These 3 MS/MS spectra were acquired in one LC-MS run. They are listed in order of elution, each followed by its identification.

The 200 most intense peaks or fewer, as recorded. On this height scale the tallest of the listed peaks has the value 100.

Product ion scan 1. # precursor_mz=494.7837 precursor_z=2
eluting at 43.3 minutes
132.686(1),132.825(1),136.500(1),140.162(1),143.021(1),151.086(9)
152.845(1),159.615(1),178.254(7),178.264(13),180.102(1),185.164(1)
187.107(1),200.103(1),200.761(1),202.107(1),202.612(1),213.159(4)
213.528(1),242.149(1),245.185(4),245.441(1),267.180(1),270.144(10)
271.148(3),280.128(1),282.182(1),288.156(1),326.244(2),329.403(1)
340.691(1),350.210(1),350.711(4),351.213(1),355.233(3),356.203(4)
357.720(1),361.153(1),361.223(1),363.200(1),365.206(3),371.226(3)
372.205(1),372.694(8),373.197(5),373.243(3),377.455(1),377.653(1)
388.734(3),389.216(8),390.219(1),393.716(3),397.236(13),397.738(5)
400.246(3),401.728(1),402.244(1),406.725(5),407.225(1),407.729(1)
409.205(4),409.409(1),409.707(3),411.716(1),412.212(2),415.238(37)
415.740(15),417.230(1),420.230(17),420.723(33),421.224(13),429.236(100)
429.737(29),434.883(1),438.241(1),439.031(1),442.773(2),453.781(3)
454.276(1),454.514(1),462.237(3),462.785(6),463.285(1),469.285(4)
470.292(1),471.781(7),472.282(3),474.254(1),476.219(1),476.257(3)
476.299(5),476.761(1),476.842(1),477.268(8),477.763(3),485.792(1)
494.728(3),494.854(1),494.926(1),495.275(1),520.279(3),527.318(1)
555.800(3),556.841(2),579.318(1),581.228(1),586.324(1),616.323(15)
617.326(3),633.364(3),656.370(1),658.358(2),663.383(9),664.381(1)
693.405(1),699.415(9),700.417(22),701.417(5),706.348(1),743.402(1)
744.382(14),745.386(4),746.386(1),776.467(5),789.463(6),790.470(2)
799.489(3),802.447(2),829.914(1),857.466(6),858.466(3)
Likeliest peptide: AQRLM[Oxidation]QLI
Match confidence: 0.99
Molecular formula: C42H77N13O12S
Error: -0.7 ppm
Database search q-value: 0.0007
Species: Homo sapiens
Ion assignments:
- b2, 200.103
- int(QL), 242.149
- y2, 245.185
- y3-H2O, 355.233
- b3, 356.203
- b6++, 372.694
- b6++ isotope, 373.197
- y3, 373.243
- int(RLM[Oxidation]), 417.230
- b7-H2O++, 420.230
- b7-NH3++, 420.723
- b7-NH3++ isotope, 421.224
- b7++, 429.236
- b7++ isotope, 429.737
- prec-CH4SO++, 462.785
- prec-CH4SO++ isotope, 463.285
- b4, 469.285
- b4 isotope, 470.292
- y4, 520.279
- b5, 616.323
- b5 isotope, 617.326
- y5, 633.364
- b6, 744.382
- b6 isotope, 745.386
- b6 2nd isotope, 746.386
- y6, 789.463
- y6 isotope, 790.470
- b7, 857.466
- b7 isotope, 858.466

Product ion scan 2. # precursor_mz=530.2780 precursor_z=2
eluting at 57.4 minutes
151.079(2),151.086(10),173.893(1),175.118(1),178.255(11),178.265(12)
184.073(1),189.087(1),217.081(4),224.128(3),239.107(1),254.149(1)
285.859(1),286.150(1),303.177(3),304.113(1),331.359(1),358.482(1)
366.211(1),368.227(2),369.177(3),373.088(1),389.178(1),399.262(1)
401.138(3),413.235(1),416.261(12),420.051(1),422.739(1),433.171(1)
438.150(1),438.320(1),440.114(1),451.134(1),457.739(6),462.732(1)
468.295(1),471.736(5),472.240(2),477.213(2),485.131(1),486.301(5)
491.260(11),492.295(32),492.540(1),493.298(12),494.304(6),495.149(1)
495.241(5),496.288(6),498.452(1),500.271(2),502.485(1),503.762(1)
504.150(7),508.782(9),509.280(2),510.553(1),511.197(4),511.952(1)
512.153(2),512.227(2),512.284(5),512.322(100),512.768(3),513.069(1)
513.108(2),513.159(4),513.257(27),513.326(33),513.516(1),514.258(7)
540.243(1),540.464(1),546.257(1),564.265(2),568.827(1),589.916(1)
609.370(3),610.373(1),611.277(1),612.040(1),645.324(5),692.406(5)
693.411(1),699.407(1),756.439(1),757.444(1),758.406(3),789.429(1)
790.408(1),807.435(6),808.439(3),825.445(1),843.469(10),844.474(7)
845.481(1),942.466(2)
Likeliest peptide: SESFIQHIV
Match confidence: 0.90
Molecular formula: C48H74N12O15
Error: +1.7 ppm
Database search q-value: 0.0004
Species: Homo sapiens
Ion assignments:
- a2, 189.087
- b2, 217.081
- b3, 304.113
- y3, 368.227
- y7-H2O++, 413.235
- b4-H2O, 433.171
- b8-H2O++, 462.732
- b8++, 471.736
- b8++ isotope, 472.240
- y4, 496.288
- b5-H2O, 546.257
- b5, 564.265
- y5, 609.370
- y5 isotope, 610.373
- y6, 756.439
- y6 isotope, 757.444
- y7, 843.469
- y7 isotope, 844.474
- y7 2nd isotope, 845.481
- b8, 942.466

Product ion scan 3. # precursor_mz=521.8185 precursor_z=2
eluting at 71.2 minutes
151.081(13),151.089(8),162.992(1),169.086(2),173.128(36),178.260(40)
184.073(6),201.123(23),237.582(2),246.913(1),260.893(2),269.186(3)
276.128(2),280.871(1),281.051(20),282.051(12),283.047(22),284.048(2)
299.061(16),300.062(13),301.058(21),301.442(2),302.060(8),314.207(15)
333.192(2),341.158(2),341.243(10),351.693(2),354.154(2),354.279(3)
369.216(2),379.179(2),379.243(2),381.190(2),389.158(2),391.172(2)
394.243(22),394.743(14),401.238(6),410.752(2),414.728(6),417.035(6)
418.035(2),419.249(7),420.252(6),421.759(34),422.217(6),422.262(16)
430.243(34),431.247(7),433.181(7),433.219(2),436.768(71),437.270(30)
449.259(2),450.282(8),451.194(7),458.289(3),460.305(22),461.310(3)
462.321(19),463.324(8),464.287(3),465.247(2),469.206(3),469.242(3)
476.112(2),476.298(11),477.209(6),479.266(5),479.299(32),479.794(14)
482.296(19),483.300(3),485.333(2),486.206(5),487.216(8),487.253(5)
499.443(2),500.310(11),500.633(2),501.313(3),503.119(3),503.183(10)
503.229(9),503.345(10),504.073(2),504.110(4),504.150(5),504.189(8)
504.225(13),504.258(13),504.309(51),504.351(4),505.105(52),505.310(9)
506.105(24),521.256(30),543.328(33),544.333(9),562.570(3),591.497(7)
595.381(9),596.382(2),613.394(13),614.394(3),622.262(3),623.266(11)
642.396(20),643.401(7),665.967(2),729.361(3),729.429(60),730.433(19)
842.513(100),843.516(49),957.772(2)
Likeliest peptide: SIISVLPWK
Match confidence: 0.99
Molecular formula: C51H83N11O12
Error: +0.2 ppm
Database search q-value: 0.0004
Species: Homo sapiens
Ion assignments:
- a2, 173.128
- b2, 201.123
- b3, 314.207
- y2, 333.192
- b4, 401.238
- y7++, 421.759
- y7++ isotope, 422.262
- y3, 430.243
- y3 isotope, 431.247
- b5-H2O, 482.296
- b5-H2O isotope, 483.300
- b5, 500.310
- b5 isotope, 501.313
- y4, 543.328
- y4 isotope, 544.333
- b6-H2O, 595.381
- b6-H2O isotope, 596.382
- b6, 613.394
- b6 isotope, 614.394
- y5, 642.396
- y5 isotope, 643.401
- y6, 729.429
- y6 isotope, 730.433
- y7, 842.513
- y7 isotope, 843.516

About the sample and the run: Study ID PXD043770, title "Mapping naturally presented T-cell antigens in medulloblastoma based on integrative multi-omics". Taxonomy: Homo sapiens. Sample details: material: brain tumor tissue; clinical group: medulloblastoma; extract: HLA class I immunoprecipitation (W6/32). No protease digestion was performed before the peptides were measured. Fragmentation by CID; spectra measured on Orbitrap Fusion Lumos.